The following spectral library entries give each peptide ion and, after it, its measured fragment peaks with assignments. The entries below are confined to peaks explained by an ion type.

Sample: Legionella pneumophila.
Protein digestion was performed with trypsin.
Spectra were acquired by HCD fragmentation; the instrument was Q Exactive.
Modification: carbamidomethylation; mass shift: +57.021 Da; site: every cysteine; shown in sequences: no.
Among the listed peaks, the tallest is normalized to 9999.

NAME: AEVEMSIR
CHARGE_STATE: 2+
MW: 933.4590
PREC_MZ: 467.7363
# peak_mz	norm. int.	label
734.386	9999	y6
173.092	8217	a2
201.087	8075	b2
635.318	7802	y5
506.275	5859	y4
102.055	2228	imm(E)
201.123	1932	internal SI
375.235	1865	y3
175.119	1719	y1
229.118	1621	internal EV
617.307	1052	y5-H2O
183.113	875	internal SI-H2O
300.155	661	b3
845.419	500	y7-H2O
863.428	433	y7
358.208	406	y3-NH3
211.107	363	internal EV-H2O
288.202	358	y2
173.128	303	internal SI-CO
489.248	301	y4-NH3
158.092	294	y1-NH3
271.176	284	y2-NH3
Match probability: 0.99